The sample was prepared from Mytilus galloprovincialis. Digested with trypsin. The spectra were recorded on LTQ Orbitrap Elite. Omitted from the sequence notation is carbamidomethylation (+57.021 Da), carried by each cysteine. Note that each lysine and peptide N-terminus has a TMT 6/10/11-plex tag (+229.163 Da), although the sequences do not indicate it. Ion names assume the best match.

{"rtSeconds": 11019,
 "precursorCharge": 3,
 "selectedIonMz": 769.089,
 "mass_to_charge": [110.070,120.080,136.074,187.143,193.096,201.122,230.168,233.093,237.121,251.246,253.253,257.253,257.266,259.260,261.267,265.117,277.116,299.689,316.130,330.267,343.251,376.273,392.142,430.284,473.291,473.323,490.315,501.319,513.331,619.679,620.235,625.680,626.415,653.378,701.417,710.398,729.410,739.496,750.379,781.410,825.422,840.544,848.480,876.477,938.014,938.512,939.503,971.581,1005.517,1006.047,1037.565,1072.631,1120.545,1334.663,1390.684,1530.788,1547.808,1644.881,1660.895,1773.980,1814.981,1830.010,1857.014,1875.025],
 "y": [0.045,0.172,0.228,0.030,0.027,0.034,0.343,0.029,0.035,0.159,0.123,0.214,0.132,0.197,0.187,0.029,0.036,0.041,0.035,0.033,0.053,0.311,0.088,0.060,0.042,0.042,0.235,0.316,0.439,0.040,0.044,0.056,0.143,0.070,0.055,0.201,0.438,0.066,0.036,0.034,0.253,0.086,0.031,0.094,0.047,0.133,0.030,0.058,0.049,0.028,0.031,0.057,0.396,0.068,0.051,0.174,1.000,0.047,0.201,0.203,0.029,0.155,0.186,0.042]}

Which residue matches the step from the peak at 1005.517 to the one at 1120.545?
gap=115.028; residue=aspartate (D); residue mass=115.027

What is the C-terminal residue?
K, that is, lysine.

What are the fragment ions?
| m/z | ion |
|---|---|
| 513.33 | y2 |
| 729.41 | b5 |
| 1120.55 | b8 |
| 230.17 | tag ion |
| 501.32 | b3 |
| 376.27 | y1 |
| 120.08 | immonium F |
| 626.42 | y3 |
| 876.48 | b6 |
| 392.14 | internal FED |
| 840.54 | y5 |
| 739.50 | y4 |
| 430.28 | b2 |
| 971.58 | y6 |
| 1072.63 | y7 |
| 701.42 | a5 |
| 343.25 | b1 |
| 1005.52 | b7 |
| 110.07 | immonium H |
| 620.24 | internal PMFED |
| 473.32 | a3 |
| 848.48 | a6 |

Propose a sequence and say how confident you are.
LSAPMFEDITMTLIHK
Chance of being right: 99%

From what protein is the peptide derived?
Vitellogenin domain-containing protein (MGAL_10B060088, A0A8B6F476), residues 2497 to 2512.

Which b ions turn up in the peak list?
b1, b2, b3, b5, b6, b7 and b8.

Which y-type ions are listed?
y1, y2, y3, y4, y5, y6 and y7.

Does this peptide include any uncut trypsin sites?
None were missed.